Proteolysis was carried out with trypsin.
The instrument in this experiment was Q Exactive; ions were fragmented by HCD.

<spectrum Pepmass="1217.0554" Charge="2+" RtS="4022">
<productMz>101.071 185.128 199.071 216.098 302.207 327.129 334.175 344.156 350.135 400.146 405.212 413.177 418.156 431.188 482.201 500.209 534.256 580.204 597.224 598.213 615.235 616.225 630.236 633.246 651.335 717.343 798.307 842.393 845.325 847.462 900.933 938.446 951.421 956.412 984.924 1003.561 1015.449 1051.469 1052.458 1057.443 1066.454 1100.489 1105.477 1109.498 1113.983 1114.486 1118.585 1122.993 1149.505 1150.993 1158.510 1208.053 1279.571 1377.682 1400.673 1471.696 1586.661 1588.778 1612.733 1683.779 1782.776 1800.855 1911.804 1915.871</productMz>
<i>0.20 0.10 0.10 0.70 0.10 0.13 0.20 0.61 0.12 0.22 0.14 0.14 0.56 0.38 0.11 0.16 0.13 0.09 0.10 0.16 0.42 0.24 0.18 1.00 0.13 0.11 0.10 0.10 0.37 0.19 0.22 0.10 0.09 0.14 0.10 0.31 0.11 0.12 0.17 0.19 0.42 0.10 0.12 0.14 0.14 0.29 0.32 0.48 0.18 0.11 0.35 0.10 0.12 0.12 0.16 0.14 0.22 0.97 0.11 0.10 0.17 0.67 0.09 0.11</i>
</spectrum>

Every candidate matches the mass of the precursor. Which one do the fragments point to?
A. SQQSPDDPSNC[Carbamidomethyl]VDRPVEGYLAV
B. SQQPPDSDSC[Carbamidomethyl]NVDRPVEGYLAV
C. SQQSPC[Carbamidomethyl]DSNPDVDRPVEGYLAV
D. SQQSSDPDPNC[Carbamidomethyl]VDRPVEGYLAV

Option: D; peptide: SQQSSDPDPNC[Carbamidomethyl]VDRPVEGYLAV. Match counts for b and y ions: 18 for A, 16 for B, 17 for C and 24 for D.

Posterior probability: 99%
Peak assignments: immonium Q (101.07), int(LA) (185.13), b2-NH3 (199.07), b2 (216.10), y3 (302.21), b3-NH3 (327.13), int(GYL) (334.18), b3 (344.16), int(EGY) (350.14), int(GYLA) (405.21), b4-H2O (413.18), int(QSSD) (418.16), b4 (431.19), b5-H2O (500.21), b6-H2O (615.24), b6-NH3 (616.23), b6 (633.25), y6 (651.34), b8 (845.33), y8 (847.46), y16++ (900.93), b17++ (956.41), b18++ (984.92), y9 (1003.56), b19-H2O++ (1057.44), b19++ (1066.45), y20-H2O++ (1100.49), y20++ (1109.50), b20-H2O++ (1113.98), b20-NH3++ (1114.49), y10 (1118.59), b20++ (1122.99), b21-H2O++ (1149.51), b21++ (1158.51), precursor-H2O++ (1208.05), y12 (1377.68), b14 (1586.66), y14 (1588.78), b16 (1782.78), y16 (1800.86), b17 (1911.80), y17 (1915.87)